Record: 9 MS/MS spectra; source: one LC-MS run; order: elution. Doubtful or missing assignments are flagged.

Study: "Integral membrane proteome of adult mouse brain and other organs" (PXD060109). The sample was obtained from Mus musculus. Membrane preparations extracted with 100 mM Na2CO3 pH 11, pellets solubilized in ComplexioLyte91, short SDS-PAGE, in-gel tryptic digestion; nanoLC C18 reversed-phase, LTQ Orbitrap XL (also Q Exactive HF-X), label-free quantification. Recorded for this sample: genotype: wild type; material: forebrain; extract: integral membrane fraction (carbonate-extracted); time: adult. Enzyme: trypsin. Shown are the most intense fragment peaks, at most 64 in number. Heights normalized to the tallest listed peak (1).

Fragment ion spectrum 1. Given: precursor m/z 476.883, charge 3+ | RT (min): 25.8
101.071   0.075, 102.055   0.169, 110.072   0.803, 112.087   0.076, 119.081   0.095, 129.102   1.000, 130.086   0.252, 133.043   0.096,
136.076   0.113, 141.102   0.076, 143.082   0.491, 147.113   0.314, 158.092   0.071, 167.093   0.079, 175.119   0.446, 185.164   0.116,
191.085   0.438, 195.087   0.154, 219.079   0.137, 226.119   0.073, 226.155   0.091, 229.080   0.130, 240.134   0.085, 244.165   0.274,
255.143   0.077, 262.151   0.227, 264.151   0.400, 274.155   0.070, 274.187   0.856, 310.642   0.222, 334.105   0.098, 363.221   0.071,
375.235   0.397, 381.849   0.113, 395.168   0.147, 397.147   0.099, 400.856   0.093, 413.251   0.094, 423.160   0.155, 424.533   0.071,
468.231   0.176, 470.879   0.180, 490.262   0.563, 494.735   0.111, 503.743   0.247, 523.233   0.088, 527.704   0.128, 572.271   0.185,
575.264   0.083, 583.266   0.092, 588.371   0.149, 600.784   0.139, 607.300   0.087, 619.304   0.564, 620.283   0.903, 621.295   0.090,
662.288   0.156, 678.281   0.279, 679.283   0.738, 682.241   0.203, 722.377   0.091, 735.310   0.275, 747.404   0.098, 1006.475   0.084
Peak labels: immonium E = 102.055, immonium H = 110.072, immonium R-NH3 = 112.087, y1-NH3 = 158.092, y1 = 175.119, b2 = 229.080, y2 = 262.151, y3 = 375.235, y10 3+ = 381.849, a4 = 395.168, internal HGSD = 397.147, y11 3+ = 400.856, b4 = 423.160, p-H2O 3+ = 470.879, y4 = 490.262, y9-H2O 2+ = 494.735, y9 2+ = 503.743, b10 2+ = 527.704, y10 2+ = 572.271, y11 2+ = 600.784, y5 = 619.304, b7 = 682.241, y6 = 747.404, y9 = 1006.475
Likeliest peptide: [+27.9949]-EAGHGSDKEDISR - 85%

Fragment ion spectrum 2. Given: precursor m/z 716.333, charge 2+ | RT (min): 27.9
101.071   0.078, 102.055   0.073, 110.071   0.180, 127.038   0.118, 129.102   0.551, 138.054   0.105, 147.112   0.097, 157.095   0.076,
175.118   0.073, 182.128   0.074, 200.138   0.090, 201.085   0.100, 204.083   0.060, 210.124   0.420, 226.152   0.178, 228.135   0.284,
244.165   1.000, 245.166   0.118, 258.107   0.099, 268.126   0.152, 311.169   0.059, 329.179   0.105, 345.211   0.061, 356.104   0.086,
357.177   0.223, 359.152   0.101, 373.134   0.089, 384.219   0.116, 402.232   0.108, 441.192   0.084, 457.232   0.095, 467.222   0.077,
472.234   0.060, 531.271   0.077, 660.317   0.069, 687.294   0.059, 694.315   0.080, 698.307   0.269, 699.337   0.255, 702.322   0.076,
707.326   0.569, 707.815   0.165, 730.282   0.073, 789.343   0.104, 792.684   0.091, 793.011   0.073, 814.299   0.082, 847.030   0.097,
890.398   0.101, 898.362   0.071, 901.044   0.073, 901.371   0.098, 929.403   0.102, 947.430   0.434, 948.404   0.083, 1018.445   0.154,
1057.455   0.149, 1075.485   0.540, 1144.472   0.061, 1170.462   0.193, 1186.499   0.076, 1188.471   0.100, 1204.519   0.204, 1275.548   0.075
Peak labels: immonium E = 102.055, a1 = 129.102, y1 = 147.112, b1 = 157.095, a2 = 200.138, internal AE = 201.085, b2-H2O = 210.124, y2-H2O = 226.152, b2 = 228.135, y2 = 244.165, y2 iso1 = 245.166, internal AEG = 258.107, a3 = 329.179, y3 = 345.211, b3 = 357.177, internal AGTE = 359.152, y4-H2O = 384.219, y4 = 402.232, b5-H2O = 467.222, y5 = 531.271, y6 = 660.317, p-H2O 2+ = 707.326, p-NH3 2+ = 707.815, y7 = 789.343, y8 = 890.398, b9 = 901.371, y9-H2O = 929.403, y9 = 947.430, y10 = 1018.445, y11-H2O = 1057.455, y11 = 1075.485, b12-H2O = 1170.462, y12-H2O = 1186.499, b12 = 1188.471, y12 = 1204.519, y13 = 1275.548
Likeliest peptide: [+27.9949]-KAEGAGTEEEGTPK - 65%; else K[+27.9949]AEGAGTEEEGTPK - 25%

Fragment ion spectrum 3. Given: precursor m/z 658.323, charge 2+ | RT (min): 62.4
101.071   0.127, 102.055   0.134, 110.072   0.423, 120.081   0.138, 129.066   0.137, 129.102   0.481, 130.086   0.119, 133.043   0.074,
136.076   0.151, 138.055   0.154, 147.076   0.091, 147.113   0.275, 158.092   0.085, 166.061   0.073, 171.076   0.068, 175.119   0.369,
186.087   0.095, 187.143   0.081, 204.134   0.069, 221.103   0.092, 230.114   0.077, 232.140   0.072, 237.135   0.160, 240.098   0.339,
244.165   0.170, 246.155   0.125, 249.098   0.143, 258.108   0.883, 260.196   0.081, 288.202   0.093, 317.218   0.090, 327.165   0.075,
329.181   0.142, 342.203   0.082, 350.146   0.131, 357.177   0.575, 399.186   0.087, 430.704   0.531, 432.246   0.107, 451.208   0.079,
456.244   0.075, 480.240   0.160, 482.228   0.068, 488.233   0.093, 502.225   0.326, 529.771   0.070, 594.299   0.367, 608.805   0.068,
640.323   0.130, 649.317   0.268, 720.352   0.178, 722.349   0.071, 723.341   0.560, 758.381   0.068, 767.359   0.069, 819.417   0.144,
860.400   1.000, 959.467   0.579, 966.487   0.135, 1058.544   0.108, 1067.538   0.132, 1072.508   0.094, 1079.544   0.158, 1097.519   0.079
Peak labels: immonium Q = 101.071, a1 = 102.055, immonium H = 110.072, immonium F = 120.081, y1-NH3 = 158.092, y1 = 175.119, internal QG = 186.087, a2 = 230.114, y2 = 232.140, internal VH = 237.135, b2-H2O = 240.098, b2 = 258.108, a3 = 329.181, b3 = 357.177, y7 2+ = 430.704, b4 = 456.244, y8 2+ = 480.240, y9 2+ = 529.771, y5 = 594.299, p-H2O 2+ = 649.317, b6 = 722.349, y6 = 723.341, y7 = 860.400, y8 = 959.467, y9 = 1058.544
Likeliest peptide: [+27.9949]-TQVVHESFQGR - 85%

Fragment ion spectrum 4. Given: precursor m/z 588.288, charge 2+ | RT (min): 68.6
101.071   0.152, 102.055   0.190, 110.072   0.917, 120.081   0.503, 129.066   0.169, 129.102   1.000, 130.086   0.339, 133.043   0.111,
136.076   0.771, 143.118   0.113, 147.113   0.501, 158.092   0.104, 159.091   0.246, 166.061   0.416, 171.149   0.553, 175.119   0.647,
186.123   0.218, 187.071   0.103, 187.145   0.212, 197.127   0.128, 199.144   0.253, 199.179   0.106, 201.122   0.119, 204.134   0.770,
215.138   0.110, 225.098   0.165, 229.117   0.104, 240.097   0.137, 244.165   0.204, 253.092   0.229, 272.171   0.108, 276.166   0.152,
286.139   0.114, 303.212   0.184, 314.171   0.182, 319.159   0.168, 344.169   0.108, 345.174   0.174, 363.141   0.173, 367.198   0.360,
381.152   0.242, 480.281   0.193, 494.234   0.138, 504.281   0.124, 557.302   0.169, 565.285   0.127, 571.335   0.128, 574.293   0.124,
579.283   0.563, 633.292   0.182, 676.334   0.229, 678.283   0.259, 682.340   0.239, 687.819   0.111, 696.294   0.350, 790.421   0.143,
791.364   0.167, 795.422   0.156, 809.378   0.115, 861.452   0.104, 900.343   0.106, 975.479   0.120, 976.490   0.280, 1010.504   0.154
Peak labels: immonium Q = 101.071, immonium H = 110.072, y1-H2O = 129.102, y1-NH3 = 130.086, immonium Y = 136.076, y1 = 147.113, b1 = 166.061, y2-H2O = 186.123, internal LS = 201.122, y2 = 204.134, a2 = 225.098, internal DL = 229.117, b2 = 253.092, b3-H2O = 363.141, y3 = 367.198, b3 = 381.152, y4 = 480.281, b4 = 494.234, p-H2O 2+ = 579.283, b6-H2O = 678.283, y6 = 682.340, b6 = 696.294, b7-H2O = 791.364, y7 = 795.422, b7 = 809.378, y9 = 1010.504
Likeliest peptide: [+27.9949]-HSQLSDLYGK - 85%

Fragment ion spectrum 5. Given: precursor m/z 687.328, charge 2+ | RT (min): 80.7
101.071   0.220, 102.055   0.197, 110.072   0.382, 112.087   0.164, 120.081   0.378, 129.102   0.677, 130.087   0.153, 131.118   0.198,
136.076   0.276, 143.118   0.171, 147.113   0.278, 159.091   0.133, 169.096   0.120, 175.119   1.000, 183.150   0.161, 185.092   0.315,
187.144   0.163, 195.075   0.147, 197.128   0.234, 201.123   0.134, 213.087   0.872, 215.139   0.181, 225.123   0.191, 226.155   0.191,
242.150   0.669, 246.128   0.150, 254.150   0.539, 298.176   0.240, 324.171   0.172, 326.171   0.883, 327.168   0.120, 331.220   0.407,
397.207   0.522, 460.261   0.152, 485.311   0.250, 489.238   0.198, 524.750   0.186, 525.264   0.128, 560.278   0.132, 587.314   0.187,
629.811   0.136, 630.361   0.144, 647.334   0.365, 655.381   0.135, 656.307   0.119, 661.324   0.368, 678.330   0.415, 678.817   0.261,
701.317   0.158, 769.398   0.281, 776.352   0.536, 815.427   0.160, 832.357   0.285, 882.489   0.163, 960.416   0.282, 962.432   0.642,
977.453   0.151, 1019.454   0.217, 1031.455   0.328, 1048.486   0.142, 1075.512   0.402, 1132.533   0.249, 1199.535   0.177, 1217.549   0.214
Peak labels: immonium Q = 101.071, immonium E = 102.055, immonium R-NH3 = 112.087, y1 = 175.119, a2 = 185.092, b2-H2O = 195.075, b2 = 213.087, a3 = 298.176, b3 = 326.171, y2 = 331.220, b4 = 397.207, y3 = 460.261, y8 2+ = 524.750, b5 = 525.264, y10 2+ = 629.811, b6 = 656.307, p-NH3 2+ = 678.817, y5-NH3 = 701.317, y6-NH3 = 832.357, y7-NH3 = 960.416, y7 = 977.453, y8-NH3 = 1031.455, y8 = 1048.486, b10 = 1199.535
Likeliest peptide: [+27.9949]-SPLAQMEEERR - 85%

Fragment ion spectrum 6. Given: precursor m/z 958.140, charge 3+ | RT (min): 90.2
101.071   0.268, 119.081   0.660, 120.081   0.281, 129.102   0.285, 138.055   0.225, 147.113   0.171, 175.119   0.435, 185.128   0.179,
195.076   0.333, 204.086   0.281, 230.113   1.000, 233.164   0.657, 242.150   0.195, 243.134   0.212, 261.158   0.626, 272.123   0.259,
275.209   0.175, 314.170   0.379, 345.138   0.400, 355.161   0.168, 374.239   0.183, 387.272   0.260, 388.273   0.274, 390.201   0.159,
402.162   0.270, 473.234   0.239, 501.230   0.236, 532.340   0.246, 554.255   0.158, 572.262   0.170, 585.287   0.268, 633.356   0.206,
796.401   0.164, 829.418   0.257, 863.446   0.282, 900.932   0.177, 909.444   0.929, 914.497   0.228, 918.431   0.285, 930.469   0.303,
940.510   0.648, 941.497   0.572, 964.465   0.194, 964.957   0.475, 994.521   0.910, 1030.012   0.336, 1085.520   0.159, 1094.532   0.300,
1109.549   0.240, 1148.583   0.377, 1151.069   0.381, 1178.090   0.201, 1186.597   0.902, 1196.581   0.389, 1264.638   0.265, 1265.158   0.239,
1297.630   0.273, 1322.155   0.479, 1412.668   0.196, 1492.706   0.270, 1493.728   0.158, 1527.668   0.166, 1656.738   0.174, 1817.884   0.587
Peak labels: immonium Q = 101.071, y1-H2O = 129.102, y1 = 147.113, internal AL = 185.128, b2 = 230.113, internal IQ = 242.150, internal LE = 243.134, internal DGV = 272.123, y2 = 275.209, internal ALE = 314.170, b3 = 345.138, b4 = 402.162, a5 = 473.234, b5 = 501.230, y4 = 532.340, b6-H2O = 554.255, b6 = 572.262, y7 = 863.446, y16-NH3 2+ = 900.932, y16 2+ = 909.444, y17-H2O 2+ = 964.465, y17-NH3 2+ = 964.957, y18 2+ = 1030.012, y19-H2O 2+ = 1085.520, y19 2+ = 1094.532, y10 = 1148.583, y20 2+ = 1151.069, y21-NH3 2+ = 1178.090, y21 2+ = 1186.597, y23 2+ = 1264.638, y24 2+ = 1322.155, y13 = 1492.706, y16 = 1817.884
Likeliest peptide: TQDGVALEIQPLN[+0.9840]SQEGLDSEDKEKK - 90%

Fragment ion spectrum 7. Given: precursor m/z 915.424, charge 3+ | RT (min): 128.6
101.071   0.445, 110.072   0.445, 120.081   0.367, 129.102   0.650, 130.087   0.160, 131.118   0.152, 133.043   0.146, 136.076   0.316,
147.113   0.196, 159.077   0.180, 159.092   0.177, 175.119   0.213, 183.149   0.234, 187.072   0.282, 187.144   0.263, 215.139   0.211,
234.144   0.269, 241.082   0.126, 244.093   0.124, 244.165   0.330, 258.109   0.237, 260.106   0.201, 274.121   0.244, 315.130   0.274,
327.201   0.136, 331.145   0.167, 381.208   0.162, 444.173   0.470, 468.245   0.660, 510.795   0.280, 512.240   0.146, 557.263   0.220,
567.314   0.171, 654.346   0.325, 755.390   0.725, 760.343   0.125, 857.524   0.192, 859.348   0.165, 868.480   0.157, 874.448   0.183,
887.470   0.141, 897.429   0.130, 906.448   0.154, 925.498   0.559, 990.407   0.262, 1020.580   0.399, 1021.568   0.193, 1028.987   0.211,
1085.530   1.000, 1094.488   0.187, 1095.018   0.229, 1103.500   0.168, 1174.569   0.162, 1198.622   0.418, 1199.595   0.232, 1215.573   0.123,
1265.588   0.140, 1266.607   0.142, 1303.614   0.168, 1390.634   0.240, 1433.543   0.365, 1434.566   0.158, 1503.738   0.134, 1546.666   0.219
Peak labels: immonium Q = 101.071, immonium H = 110.072, immonium F = 120.081, y1-H2O = 129.102, y1-NH3 = 130.087, immonium C(cam) = 133.043, immonium Y = 136.076, y1 = 147.113, a2 = 159.077, b2 = 187.072, internal IT-CO = 187.144, internal IT = 215.139, y2 = 234.144, internal DQ = 244.093, internal QE = 258.109, internal IC[+57.0215] = 274.121, b3 = 315.130, internal IC[+57.0215]G = 331.145, y3 = 381.208, b4 = 444.173, y4 = 468.245, b5 = 557.263, y5 = 567.314, y6 = 654.346, y7 = 755.390, y8 = 868.480, y9 = 925.498, y18 2+ = 1028.987, y10 = 1085.530, y11 = 1198.622, y21 2+ = 1215.573, b12 = 1433.543, b13 = 1546.666
Likeliest peptide: ADQELMTYS[+27.9949]HDNIIC[+57.0215]GITSVSFSK - 55%; else ADQELMT[+27.9949]YSHDNIIC[+57.0215]GITSVSFSK - 30%

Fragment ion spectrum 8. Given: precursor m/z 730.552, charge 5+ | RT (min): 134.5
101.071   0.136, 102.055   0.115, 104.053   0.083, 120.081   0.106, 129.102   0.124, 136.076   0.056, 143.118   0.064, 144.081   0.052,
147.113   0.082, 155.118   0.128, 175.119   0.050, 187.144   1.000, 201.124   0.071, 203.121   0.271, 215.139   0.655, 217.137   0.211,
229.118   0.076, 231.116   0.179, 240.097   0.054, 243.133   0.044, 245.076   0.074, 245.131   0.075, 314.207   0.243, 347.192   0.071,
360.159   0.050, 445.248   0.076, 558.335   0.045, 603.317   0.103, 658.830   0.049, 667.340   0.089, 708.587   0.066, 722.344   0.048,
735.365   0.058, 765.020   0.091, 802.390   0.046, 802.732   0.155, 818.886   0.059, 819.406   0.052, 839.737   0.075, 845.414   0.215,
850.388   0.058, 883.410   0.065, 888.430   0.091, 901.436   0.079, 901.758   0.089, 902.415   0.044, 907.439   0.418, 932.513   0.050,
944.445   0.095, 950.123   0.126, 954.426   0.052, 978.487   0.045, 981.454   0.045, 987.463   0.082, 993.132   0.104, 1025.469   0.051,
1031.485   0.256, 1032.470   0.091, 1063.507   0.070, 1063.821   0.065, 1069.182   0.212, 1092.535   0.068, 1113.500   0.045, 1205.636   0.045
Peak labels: immonium Q = 101.071, immonium E = 102.055, immonium M = 104.053, y1-H2O = 129.102, y1 = 147.113, a2 = 187.144, b2 = 215.139, b3 = 314.207, y3 = 347.192, internal MLD = 360.159, b4 = 445.248, b5 = 558.335, y6 = 735.365, b7 = 802.390, y7 = 850.388, b9 = 987.463
Likeliest peptide: TLVMLDEQGEQLDRVEEGM[+15.9949]NHINQDMKEAEK selected as M+3 - 65%; else TLVMLDEQGEQLDRVEEGMNH[+15.9949]INQDMKEAEK selected as M+3 - 5%; else TLVMLDEQGEQLDRVEEGM[+15.9949]N[+0.9840]HINQDMKEAEK selected as M+2 - 5%

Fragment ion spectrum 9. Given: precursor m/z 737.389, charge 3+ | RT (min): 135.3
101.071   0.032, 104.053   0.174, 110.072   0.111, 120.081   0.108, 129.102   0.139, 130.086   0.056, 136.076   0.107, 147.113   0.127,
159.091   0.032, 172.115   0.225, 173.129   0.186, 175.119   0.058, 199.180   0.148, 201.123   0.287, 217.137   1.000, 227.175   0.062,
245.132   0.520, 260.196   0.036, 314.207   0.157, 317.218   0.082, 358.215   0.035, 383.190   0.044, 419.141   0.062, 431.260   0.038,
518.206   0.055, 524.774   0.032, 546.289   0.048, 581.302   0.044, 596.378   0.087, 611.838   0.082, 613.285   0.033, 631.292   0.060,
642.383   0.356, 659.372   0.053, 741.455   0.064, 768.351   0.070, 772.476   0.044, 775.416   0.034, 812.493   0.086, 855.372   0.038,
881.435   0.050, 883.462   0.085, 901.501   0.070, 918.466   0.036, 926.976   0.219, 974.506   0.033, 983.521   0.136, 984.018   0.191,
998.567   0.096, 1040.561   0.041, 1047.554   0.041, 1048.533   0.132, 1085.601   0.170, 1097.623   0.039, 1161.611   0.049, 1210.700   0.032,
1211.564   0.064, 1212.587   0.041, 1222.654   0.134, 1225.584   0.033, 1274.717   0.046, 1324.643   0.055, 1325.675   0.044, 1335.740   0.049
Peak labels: immonium M = 104.053, immonium H = 110.072, y1-H2O = 129.102, y1-NH3 = 130.086, y1 = 147.113, immonium W = 159.091, internal IS-CO = 173.129, internal LI-CO = 199.180, internal IS = 201.123, a2 = 217.137, internal LI = 227.175, b2 = 245.132, y2 = 260.196, internal LIS = 314.207, y3 = 317.218, b3 = 358.215, internal AVPS[+27.9949] = 383.190, internal SSED = 419.141, y11 2+ = 611.838, y6 = 642.383, y12-H2O 2+ = 659.372, y7 = 741.455, y14 2+ = 775.416, y8 = 812.493, y16 2+ = 883.462, y17-NH3 2+ = 918.466, y17 2+ = 926.976, y18-H2O 2+ = 974.506, y18 2+ = 983.521, y18 2+ iso1 = 984.018, y9 = 998.567, y10 = 1085.601, b11 = 1212.587, y11 = 1222.654, y12 = 1335.740
Likeliest peptide: MLISSEDVLHSWAVPS[+27.9949]LGLK - 85%